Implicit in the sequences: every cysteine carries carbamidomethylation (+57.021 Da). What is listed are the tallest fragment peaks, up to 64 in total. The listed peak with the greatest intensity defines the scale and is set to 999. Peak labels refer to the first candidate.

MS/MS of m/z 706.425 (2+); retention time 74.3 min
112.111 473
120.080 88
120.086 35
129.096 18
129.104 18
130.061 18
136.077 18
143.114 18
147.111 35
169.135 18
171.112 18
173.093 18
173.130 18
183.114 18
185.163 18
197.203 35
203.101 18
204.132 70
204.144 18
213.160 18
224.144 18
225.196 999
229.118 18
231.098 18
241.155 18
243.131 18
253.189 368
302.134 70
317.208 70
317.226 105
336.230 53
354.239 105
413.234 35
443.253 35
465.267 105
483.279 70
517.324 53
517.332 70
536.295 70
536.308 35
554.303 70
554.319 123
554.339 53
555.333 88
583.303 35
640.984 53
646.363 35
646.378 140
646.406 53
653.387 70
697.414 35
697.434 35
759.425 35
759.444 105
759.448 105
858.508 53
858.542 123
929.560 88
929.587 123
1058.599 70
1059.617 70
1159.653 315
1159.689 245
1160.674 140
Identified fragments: 147.111 y1; 204.132 y2; 317.226 y3; 517.332 y5; 646.378 y6; 759.448 y7; 858.542 y8; 929.560 y9; 1058.599 y10; 1159.653 y11; 253.189 b2; 354.239 b3; 483.279 b4; 554.319 b5; 653.387 b6; 129.104 y1-H2O; 336.230 b3-H2O; 465.267 b4-H2O; 536.308 b5-H2O; 112.111 a1; 225.196 a2; 697.414 parent-H2O^2; 143.114 internal-AV-CO; 171.112 internal-AV; 185.163 internal-VL-CO; 203.101 internal-TE-CO; 213.160 internal-VL; 231.098 internal-TE; 243.131 internal-LE; 302.134 internal-TEA; 413.234 internal-EAVL; 443.253 internal-LESI; 1059.617 y10 13C; 1160.674 y11 13C
ID: (+26)-LLTEAVLESIIGK [strong, 85%]
Theoretical neutral mass: 1410.8334 Da | Backbone bonds with an ion: 10 of 12 | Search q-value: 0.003 | Residues the ladder does not order: L1-L2, S9-I10

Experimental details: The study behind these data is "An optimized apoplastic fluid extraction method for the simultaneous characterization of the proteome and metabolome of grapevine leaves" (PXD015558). Sample origin: Vitis vinifera. Sample conditions: material: leaf apoplastic fluid; extract: apoplastic proteins, methanol/ammonium acetate precipitated, in-gel trypsin digest. The peptides come from proteins digested with trypsin. Tandem mass spectra were obtained on TripleTOF 6600.